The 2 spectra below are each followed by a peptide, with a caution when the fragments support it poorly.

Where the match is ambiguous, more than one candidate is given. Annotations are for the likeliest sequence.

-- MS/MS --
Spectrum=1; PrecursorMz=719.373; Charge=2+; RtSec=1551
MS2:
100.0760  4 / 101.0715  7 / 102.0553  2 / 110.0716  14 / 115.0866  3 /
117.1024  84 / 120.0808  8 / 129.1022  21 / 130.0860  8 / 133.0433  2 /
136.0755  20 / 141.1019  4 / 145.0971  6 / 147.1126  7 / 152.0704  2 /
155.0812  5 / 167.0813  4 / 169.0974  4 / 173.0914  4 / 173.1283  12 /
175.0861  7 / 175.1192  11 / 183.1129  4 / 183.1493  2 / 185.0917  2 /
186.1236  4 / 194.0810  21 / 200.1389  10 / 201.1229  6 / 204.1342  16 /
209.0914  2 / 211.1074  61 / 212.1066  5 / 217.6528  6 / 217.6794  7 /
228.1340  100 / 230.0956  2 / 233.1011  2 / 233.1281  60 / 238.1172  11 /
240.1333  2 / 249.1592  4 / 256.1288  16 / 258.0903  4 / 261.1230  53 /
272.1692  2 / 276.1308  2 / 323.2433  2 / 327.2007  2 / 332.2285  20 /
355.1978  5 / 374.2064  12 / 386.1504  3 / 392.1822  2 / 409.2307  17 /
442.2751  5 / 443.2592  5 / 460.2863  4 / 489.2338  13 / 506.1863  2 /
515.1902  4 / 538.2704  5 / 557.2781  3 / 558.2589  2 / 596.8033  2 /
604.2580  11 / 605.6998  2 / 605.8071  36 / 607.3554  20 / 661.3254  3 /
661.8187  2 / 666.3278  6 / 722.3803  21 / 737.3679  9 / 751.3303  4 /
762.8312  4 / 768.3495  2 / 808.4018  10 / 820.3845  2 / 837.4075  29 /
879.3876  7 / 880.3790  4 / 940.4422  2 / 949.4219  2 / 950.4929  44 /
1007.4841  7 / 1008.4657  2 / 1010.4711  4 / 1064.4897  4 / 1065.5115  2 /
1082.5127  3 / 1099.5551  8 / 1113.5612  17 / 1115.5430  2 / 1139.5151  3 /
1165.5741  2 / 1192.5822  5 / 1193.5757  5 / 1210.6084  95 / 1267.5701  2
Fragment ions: 101.07 imm(Q), 120.08 imm(F), 129.10 y1-H2O, 130.09 y1-NH3, 136.08 imm(Y), 147.11 y1, 200.14 a2, 211.11 b2-NH3, 228.13 b2, 233.13 int PY-CO, 261.12 int PY, 332.23 y2, 374.21 int PYL, 392.18 int YLD, 442.28 y3-H2O, 443.26 y3-NH3, 460.29 y3, 489.23 int PYLD, 506.19 int DDFQ, 557.28 y8++, 596.80 y9-H2O++, 604.26 int PYLDD, 605.81 y9++, 607.36 y4, 661.33 y10-NH3++, 722.38 y5, 751.33 int PYLDDF, 820.38 y6-NH3, 837.41 y6, 950.49 y7, 1113.56 y8, 1193.58 y9-NH3, 1210.61 y9
Call: VQPYLDDFQK(+57.02)K
Conf.: 0.75

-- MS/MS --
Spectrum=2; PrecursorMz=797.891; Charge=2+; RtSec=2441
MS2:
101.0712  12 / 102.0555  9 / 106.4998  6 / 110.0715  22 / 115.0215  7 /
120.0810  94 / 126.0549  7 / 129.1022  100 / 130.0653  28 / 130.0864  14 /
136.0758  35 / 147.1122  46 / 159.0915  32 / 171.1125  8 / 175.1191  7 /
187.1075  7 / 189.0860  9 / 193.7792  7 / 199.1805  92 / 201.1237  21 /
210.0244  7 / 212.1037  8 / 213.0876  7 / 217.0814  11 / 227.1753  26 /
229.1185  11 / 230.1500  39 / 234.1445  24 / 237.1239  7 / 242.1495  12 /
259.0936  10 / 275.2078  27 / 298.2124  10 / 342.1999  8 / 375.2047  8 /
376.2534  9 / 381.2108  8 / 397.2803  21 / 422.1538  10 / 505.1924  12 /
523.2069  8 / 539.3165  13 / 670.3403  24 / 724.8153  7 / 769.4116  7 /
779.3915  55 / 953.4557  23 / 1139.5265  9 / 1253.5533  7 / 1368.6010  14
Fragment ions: 120.08 imm(F), 129.10 y1-H2O, 130.09 y1-NH3, 147.11 y1, 159.09 imm(W), 187.11 int SV, 189.09 int TS, 199.18 a2, 201.12 int VT, 227.18 b2, 229.12 int LD, 234.14 y2, 342.20 b3, 381.21 y3, 670.34 y6, 769.41 y7, 953.46 y9, 1139.53 y10, 1368.60 y12
Call: LLDNWD(-18.01)SVTSTFSK
Conf.: 0.65
Close rivals: LLDNWDS(-18.01)VTSTFSK (prob. 0.25)
Too few site-determining ions to place the modification firmly.

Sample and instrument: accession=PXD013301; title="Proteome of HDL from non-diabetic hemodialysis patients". The sample comes from Homo sapiens. Sample details: material: HDL from plasma; clinical group: healthy control (potential kidney donor). Protease: trypsin. Measurements were performed with Q Exactive as the instrument.